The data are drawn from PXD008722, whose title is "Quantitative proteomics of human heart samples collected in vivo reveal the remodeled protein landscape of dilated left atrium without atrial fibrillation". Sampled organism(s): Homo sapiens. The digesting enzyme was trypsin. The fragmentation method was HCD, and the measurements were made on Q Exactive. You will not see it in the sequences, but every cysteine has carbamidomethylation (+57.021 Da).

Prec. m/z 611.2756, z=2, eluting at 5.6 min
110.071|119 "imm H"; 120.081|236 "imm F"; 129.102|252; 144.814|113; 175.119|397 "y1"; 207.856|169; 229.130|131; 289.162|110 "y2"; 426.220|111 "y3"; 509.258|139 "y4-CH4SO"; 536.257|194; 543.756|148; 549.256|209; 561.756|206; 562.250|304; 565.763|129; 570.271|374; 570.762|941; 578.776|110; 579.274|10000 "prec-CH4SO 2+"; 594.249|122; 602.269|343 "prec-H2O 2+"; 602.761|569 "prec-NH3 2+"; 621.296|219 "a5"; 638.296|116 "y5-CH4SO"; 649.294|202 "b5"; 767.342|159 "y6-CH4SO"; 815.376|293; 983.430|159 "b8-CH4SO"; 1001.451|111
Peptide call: FSREEM(+15.99)HNR
Estimated probability: 0.90
Runners-up: none
Formula: C49H76N18O17S
Precursor mass error: +0.8 ppm
Share of listed intensity explained: 77%
Bond coverage: 4 of 8
Protein: Raftlin (RFTN1, Q14699)
Protein positions: 449-457
Protein's organism: Homo sapiens
Measured neutral mass: 1220.537 Da
Order not shown by the fragments: F1-E5